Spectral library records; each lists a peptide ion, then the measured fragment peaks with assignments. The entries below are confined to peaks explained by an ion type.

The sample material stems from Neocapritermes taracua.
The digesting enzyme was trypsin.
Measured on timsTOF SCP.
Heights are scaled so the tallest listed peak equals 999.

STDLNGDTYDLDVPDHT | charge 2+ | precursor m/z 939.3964
304.111; 185 [b3]
372.148; 66 [y3]
389.197; 58 [a4]
417.193; 106 [b4]
451.188; 84 [y4-H2O]
469.198; 999 [y4]
513.222; 28 [b5-H2O]
531.233; 165 [b5]
588.259; 51 [b6]
683.294; 131 [y6]
703.285; 72 [b7]
796.375; 51 [y7]
949.386; 24 [b9-H2O]
1175.528; 17 [y10]
1409.607; 19 [b13]
1461.590; 39 [y13]
1877.784; 409 [p]
Probability correct: 99%

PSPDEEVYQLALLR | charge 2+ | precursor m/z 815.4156
342.127; 32 [internal PDE]
401.283; 38 [y3]
472.319; 51 [y4]
655.250; 29 [b6]
713.460; 55 [y6]
754.316; 33 [b7]
975.589; 32 [y8]
1445.745; 435 [y12]
1532.777; 94 [y13]
1629.831; 999 [p]
Probability correct: 99%

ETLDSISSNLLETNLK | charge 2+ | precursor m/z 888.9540
459.207; 469 [b4]
475.282; 319 [y4]
528.224; 423 [b5-H2O]
546.234; 399 [b5]
641.305; 314 [b6-H2O]
728.349; 77 [b7-H2O]
746.349; 157 [b7]
830.492; 81 [y7]
833.383; 77 [b8]
944.524; 56 [y8]
1031.562; 369 [y9]
1118.599; 323 [y10]
1546.831; 324 [y14]
1776.903; 999 [p]
Probability correct: 99%

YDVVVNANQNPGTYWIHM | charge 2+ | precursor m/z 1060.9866
251.104; 11 [a2]
279.096; 54 [b2]
287.115; 74 [y2]
314.169; 20 [internal DVV]
350.167; 12 [a3]
378.162; 210 [b3]
400.198; 47 [y3]
413.233; 18 [internal DVVV]
449.235; 46 [a4]
477.229; 226 [b4]
548.304; 39 [a5]
576.297; 158 [b5]
586.274; 133 [y4]
673.313; 31 [b6-NH3]
690.338; 70 [b6]
733.381; 12 [a7]
744.350; 41 [b7-NH3]
749.337; 72 [y5]
761.375; 110 [b7]
850.383; 25 [y6]
858.391; 21 [b8-NH3]
875.416; 41 [b8]
907.404; 31 [y7]
1003.472; 43 [b9]
1004.457; 386 [y8]
1100.490; 47 [b10-NH3]
1246.556; 30 [y10]
1360.600; 37 [y11]
1431.634; 22 [y12]
1545.684; 62 [y13]
1627.715; 12 [y14-NH3]
1644.744; 89 [y14]
1726.782; 20 [y15-NH3]
1743.808; 71 [y15]
1825.851; 12 [y16-NH3]
1842.878; 34 [y16]
2120.968; 999 [p]
Probability correct: 99%